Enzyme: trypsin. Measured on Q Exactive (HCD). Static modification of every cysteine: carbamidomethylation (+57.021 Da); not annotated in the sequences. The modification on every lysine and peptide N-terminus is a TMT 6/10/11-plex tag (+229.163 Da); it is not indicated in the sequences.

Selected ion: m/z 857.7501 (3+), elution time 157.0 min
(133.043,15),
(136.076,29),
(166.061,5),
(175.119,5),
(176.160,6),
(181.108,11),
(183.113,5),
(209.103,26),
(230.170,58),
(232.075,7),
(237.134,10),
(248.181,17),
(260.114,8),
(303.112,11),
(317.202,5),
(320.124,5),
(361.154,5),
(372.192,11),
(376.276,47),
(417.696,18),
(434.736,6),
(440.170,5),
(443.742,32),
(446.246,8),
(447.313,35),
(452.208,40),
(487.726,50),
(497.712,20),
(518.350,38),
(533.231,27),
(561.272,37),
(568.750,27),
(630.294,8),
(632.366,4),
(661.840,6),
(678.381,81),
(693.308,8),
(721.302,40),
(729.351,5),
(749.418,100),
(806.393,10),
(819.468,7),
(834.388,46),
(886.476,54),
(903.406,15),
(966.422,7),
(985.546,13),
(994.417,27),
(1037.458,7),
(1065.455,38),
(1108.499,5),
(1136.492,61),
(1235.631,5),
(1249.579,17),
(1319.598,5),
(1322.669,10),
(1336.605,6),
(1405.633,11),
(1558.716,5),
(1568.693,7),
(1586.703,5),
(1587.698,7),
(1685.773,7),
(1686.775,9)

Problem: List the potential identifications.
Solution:
  SEDCLCAALSSYVHACAAK (99%)

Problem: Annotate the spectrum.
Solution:
133.043  immonium C(cam)
136.076  immonium Y
181.108  int. HA-CO
209.103  int. HA
230.170  intact tag
232.075  int. CA
237.134  int. VH
303.112  int. CAA
317.202  b1
376.276  y1
440.170  int. HACA
443.742  y6++
446.246  b2
447.313  y2
518.350  y3
561.272  b3
661.840  y10++
678.381  y4
693.308  a4
721.302  b4
749.418  y5
806.393  a5
834.388  b5
886.476  y6
966.422  a6
985.546  y7
994.417  b6
1037.458  a7
1065.455  b7
1108.499  a8
1136.492  b8
1235.631  y9
1249.579  b9
1322.669  y10
1336.605  b10
1405.633  b11-H2O
1558.716  a12
1568.693  b12-H2O
1586.703  b12
1587.698  b12 M+1
1685.773  b13
1686.775  b13 M+1

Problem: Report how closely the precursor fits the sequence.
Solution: Compared with the calculated m/z (857.7517), the error amounts to -1.9 ppm.

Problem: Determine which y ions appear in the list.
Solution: y1, y2, y3, y4, y5, y6, y7, y9 and y10.

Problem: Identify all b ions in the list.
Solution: b1, b2, b3, b4, b5, b6, b7, b8, b9, b10, b12 and b13.